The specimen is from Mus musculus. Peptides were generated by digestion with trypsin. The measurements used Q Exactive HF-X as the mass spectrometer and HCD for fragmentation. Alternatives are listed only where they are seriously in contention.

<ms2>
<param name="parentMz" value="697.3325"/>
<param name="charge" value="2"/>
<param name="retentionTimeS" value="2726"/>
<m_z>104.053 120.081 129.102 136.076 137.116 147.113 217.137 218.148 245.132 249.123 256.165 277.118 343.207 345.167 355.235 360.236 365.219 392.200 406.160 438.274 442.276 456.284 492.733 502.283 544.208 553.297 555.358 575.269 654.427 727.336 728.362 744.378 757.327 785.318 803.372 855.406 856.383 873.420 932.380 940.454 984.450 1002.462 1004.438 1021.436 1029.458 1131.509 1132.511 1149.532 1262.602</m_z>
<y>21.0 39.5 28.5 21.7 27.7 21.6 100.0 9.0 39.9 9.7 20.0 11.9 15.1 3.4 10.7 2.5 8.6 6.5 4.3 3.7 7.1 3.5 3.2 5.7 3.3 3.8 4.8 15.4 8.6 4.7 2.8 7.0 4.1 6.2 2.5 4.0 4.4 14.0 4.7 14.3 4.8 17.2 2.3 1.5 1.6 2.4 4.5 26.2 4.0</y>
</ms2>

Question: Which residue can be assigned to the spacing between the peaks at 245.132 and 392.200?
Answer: The step is 147.068; phenylalanine (F) has residue mass 147.068 and matches it.

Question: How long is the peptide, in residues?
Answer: 11 residues long.

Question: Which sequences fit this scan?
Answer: MLFEEQNHFAK
Estimated probability: 99%

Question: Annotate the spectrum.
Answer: 104.05 is Imm-M, 120.08 is Imm-F, 129.10 is y1-H2O, 147.11 is y1, 217.14 is a2, 218.15 is y2, 245.13 is b2, 249.12 is internal FE-CO, 277.12 is internal FE, 365.22 is y3, 392.20 is b3, 406.16 is internal FEE, 492.73 is y8-H2O^2, 575.27 is y9^2, 744.38 is y6, 855.41 is y7-H2O, 873.42 is y7, 984.45 is y8-H2O, 1002.46 is y8, 1132.51 is y9-NH3, 1149.53 is y9

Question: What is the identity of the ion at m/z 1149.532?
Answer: m/z 1149.532 is assigned as y9, that is, the last 9 residues (FEEQNHFAK), charge 1+.

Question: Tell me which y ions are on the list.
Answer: y1, y2, y3, y6, y7, y8 and y9.

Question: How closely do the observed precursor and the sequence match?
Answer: Against the calculated m/z of 697.3321, the error is +0.6 ppm.

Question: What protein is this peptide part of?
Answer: Chromosome-associated kinesin KIF4 (Kif4, P33174), residues 902 to 912.